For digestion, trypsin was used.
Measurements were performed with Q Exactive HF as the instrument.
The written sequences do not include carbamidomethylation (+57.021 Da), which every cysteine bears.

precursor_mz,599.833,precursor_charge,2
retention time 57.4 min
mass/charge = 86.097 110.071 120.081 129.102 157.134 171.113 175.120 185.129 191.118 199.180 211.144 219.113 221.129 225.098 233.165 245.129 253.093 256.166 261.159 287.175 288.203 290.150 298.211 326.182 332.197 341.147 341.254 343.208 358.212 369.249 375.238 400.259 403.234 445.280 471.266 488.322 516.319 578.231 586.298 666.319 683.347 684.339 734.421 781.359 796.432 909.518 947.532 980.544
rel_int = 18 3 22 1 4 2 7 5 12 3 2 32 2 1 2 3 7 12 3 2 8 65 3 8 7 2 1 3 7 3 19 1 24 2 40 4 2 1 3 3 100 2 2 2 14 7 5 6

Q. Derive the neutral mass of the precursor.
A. The expression (m/z − 1.00728) × 2 evaluates to 1197.651 Da.

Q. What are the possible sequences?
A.
#1 FAALIPDGAPAR, probability 0.99

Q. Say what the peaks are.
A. 86.097 L/I immonium; 120.081 F immonium; 157.134 int. AL-28; 175.120 y1; 185.129 int. AL; 191.118 a2; 211.144 int. IP; 219.113 b2; 256.166 int. AAL; 290.150 b3; 298.211 int. ALI; 326.182 y3-17; 341.147 int. PDGA; 343.208 y3; 369.249 int. AALI; 375.238 a4; 403.234 b4; 471.266 y5; 488.322 a5; 516.319 b5; 586.298 y6; 666.319 y7-17; 683.347 y7; 796.432 y8; 909.518 y9; 980.544 y10

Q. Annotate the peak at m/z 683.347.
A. The ion at m/z 683.347 is y7, corresponding to the last 7 residues (PDGAPAR), charge 1+.

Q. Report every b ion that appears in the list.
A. b2, b3, b4 and b5.

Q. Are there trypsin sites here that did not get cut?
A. Count: 0.